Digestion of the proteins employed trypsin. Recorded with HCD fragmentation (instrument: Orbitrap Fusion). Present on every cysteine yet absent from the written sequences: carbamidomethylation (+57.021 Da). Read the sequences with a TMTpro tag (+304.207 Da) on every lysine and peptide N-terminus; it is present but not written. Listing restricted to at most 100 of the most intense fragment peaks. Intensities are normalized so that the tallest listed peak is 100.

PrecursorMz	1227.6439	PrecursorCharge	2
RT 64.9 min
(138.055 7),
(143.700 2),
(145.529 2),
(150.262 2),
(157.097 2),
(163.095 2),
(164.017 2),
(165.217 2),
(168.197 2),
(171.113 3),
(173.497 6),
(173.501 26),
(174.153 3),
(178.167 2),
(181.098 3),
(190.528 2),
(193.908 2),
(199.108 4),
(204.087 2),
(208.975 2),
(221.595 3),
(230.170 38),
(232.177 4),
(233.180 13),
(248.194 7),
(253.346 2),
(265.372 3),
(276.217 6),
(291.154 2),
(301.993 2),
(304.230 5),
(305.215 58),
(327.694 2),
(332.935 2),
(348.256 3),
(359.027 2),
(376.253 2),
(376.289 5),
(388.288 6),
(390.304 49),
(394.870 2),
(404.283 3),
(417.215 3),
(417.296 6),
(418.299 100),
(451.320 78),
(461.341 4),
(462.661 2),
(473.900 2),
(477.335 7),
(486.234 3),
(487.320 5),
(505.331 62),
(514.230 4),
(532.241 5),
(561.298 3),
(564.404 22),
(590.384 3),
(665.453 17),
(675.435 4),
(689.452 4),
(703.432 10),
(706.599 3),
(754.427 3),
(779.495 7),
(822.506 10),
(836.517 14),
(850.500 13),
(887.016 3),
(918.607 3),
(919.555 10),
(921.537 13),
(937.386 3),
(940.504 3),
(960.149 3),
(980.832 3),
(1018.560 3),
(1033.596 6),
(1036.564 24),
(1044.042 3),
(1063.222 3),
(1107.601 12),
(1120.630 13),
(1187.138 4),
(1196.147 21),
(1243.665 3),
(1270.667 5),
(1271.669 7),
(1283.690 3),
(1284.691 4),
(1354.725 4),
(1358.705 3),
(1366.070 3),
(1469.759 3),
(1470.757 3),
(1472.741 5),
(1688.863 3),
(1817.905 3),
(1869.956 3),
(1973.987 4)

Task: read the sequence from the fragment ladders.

Precursor: m/z 1227.6439; charge: 2+; neutral mass: 2453.273 Da.

y ladder, read from the C-terminal end, beginning with water plus a proton (19.018):
y1 451.320: +432.302 = K(+304.21)
y2 564.404: +113.084 = L/I
y3 665.453: +101.049 = T
y4 779.495: +114.042 = N
y5 836.517: +57.022 = G
From the end of the y ladder to the whole peptide (MH+): 1617.76 = a stretch that the mass alone does not identify

b fragments, read from the N-terminus, starting with one proton (1.007):
b1 418.299: +417.292 = L/I with the terminal +304.21
b2 505.331: +87.032 = S
b4 703.432: +198.101 = a gap that may be P + T (this step gives no order)
b5 850.500: +147.068 = F
b6 921.537: +71.037 = A
b7 1036.564: +115.027 = D
b8 1107.601: +71.037 = A
b9 1270.667: +163.066 = Y

Given the precursor mass, the b ion at 1270.667 and the y ion at 836.517 break bonds that are 348.10 apart: a stretch that the mass alone does not identify

Partial sequence: LS[198.101 Da]FADAY[348.10 Da]GNTLK. I and L are not distinguished.

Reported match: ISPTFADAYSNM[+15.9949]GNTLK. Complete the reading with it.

198.101 Da is PT, whose residues add up to 198.100.
348.10 Da is SNM[+15.9949], whose residues add up to 348.110.
Whole peptide: calculated 2453.276 Da, measured 2453.273.

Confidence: very strong
Peak annotations: 451.320 y1 | 564.404 y2 | 665.453 y3 | 779.495 y4 | 836.517 y5 | 418.299 b1 | 505.331 b2 | 703.432 b4 | 850.500 b5 | 921.537 b6 | 1036.564 b7 | 1107.601 b8 | 1270.667 b9 | 919.555 y6-CH4SO | 1033.596 y7-CH4SO | 1120.630 y8-CH4SO | 1283.690 y9-CH4SO | 1354.725 y10-CH4SO | 1469.759 y11-CH4SO | 487.320 b2-H2O | 1018.560 b7-H2O | 390.304 a1 | 477.335 a2 | 675.435 a4 | 822.506 a5 | 171.113 internal PT-CO | 181.098 internal PT-H2O | 199.108 internal PT | 417.215 internal PTFA | 532.241 internal PTFAD | 305.215 tag ion | 1271.669 b9 M+1 | 1284.691 y9-CH4SO M+1 | 1470.757 y11-CH4SO M+1